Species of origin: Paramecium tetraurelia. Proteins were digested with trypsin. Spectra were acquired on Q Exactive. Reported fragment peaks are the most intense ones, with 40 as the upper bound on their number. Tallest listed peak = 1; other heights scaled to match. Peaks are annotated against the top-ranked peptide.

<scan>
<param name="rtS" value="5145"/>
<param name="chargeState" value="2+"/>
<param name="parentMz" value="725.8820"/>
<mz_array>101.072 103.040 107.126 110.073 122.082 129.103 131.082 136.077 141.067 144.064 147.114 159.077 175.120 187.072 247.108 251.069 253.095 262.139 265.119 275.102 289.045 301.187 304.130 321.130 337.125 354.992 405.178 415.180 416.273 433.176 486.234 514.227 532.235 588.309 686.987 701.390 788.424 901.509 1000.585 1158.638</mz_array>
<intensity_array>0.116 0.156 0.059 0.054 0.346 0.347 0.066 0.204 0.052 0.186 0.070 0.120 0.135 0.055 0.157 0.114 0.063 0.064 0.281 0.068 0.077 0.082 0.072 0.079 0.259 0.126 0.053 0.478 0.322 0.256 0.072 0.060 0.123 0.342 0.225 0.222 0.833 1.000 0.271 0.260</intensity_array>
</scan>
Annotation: y1 = 175.120, y6 = 588.309, y7 = 701.390, y8 = 788.424, y9 = 901.509, y10 = 1000.585, y12 = 1158.638, b2-H2O = 275.102, b4-H2O = 433.176, b5-H2O = 532.235, a2 = 265.119, int GT-CO = 131.082, int GT-H2O = 141.067, int GT = 159.077, Imm-Y = 136.077
Putative peptide: EYGTVISIGDGIAR, probability 0.99
Precursor mass error: +2.1 ppm; Intensity explained: 53%; Cleavages seen: 7 of 13; Measured neutral mass: 1449.749 Da